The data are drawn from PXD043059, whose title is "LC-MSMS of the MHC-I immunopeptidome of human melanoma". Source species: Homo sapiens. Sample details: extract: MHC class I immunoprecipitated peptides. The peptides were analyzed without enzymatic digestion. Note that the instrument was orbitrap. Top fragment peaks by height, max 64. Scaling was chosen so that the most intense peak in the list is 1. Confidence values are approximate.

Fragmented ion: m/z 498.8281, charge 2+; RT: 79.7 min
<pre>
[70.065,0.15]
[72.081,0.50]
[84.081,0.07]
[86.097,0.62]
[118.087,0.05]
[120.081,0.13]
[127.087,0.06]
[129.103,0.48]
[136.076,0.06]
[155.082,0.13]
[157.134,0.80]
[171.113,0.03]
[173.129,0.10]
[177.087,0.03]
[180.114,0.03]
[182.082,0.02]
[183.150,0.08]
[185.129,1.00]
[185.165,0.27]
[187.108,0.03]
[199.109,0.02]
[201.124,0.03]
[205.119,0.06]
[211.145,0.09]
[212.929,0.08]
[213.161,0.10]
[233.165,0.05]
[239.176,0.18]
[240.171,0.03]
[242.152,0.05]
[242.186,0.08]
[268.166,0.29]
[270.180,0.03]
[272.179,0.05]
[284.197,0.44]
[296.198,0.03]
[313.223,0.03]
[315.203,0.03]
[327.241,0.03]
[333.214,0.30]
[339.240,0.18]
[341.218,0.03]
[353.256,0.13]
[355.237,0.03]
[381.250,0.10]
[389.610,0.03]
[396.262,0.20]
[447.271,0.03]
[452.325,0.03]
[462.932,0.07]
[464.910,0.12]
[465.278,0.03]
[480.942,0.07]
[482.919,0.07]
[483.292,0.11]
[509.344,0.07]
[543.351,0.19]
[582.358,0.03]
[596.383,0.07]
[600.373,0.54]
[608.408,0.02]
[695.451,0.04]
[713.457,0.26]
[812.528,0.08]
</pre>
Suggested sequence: ALVLGPLKSV - 0.99
Elemental formula: C47H85N11O12; Theoretical neutral mass: 995.6379 Da; Mass error: +3.7 ppm; Matched intensity: 75%; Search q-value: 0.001; Precursor neutral mass: 995.642 Da; Residues the ladder does not order: A1-L2, P6-L7
Peaks accounted for:
mz,ion
118.087,y1
205.119,y2
333.214,y3
543.351,y5
272.179,y5²⁺
600.373,y6
713.457,y7
812.528,y8
185.129,b2
284.197,b3
187.108,y2-H2O
315.203,y3-H2O
582.358,y6-H2O
695.451,y7-H2O
157.134,a2
127.087,internal GP-CO
155.082,internal GP
171.113,internal LG
183.150,internal PL-CO
185.165,internal LV-CO
211.145,internal PL
213.161,internal LV
242.186,internal LK
268.166,internal LGP
270.180,internal VLG
339.240,internal PLK
381.250,internal LGPL
396.262,internal GPLK
70.065,P immonium
72.081,V immonium
84.081,K-NH3 immonium
86.097,L/I immonium